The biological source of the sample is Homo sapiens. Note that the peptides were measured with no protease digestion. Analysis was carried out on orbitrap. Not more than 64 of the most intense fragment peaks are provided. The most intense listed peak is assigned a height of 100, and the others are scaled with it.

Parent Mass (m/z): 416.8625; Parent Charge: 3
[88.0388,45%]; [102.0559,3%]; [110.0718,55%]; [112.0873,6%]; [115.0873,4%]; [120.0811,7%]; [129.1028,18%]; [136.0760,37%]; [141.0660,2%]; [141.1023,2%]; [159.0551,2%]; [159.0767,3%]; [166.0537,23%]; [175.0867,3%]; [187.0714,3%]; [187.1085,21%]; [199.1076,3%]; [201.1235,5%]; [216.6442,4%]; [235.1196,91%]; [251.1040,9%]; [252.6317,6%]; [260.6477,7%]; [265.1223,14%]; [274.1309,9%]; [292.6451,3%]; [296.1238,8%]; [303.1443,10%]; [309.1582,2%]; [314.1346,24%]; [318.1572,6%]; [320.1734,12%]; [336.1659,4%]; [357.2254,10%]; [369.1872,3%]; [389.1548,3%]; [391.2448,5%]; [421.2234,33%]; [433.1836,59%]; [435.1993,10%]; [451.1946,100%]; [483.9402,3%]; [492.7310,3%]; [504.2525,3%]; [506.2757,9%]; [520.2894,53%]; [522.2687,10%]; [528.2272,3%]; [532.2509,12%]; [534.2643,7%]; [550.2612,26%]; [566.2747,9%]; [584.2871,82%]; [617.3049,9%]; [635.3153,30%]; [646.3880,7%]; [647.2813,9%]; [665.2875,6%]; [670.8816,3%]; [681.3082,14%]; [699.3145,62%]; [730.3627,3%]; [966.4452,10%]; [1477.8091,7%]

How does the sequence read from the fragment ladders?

For the precursor at m/z 416.8625 in charge state 3+, the neutral mass is 1247.566 Da.

Starting from water plus a proton (19.018), the y series reads from the C-terminus:
y1 166.0537: +147.0359 = M(+15.99)
y2 265.1223: +99.0686 = V
y3 421.2234: +156.1011 = R
y4 584.2871: +163.0637 = Y
y5 699.3145: +115.0274 = D
Last y -> MH+ (whole peptide): 549.26 = a gap, not read here

Series: b; read from: N-terminus; start: a proton (1.007):
b2 235.1196: +234.1123 = a mass that would fit A + Y, or F + S, or H + P
b3 336.1659: +101.0463 = T
b4 451.1946: +115.0287 = D
b5 550.2612: +99.0666 = V
b6 665.2875: +115.0263 = D

So far the sequence reads (234.1123 Da)TDVDYRVM[+15.9949], with masses in place of the unread parts.

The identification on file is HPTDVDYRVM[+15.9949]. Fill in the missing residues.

Gap 234.1123 -> HP (234.112)
Peptide mass: 1247.560 Da (calculated).

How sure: very high
What each peak is: imm(D) = 88.0388, y1-64 = 102.0559, imm(H) = 110.0718, imm(R-17) = 112.0873, imm(Y) = 136.0760, y1 = 166.0537, internal-PT = 199.1076, y2-64 = 201.1235, b2 = 235.1196, y4-64^2 = 260.6477, y2 = 265.1223, y4^2 = 292.6451, internal-PTD-18 = 296.1238, internal-PTD = 314.1346, b3-18 = 318.1572, internal-YR = 320.1734, b3 = 336.1659, y3-64 = 357.2254, y3 = 421.2234, b4-18 = 433.1836, internal-DYR = 435.1993, b4 = 451.1946, b8^2 = 492.7310, y4-64 = 520.2894, a5 = 522.2687, internal-PTDVD = 528.2272, b5-18 = 532.2509, internal-VDYR = 534.2643, b5 = 550.2612, y4-18 = 566.2747, y4 = 584.2871, y5-64 = 635.3153, b6-18 = 647.2813, b6 = 665.2875, y5-18 = 681.3082, y5 = 699.3145, b8-18 = 966.4452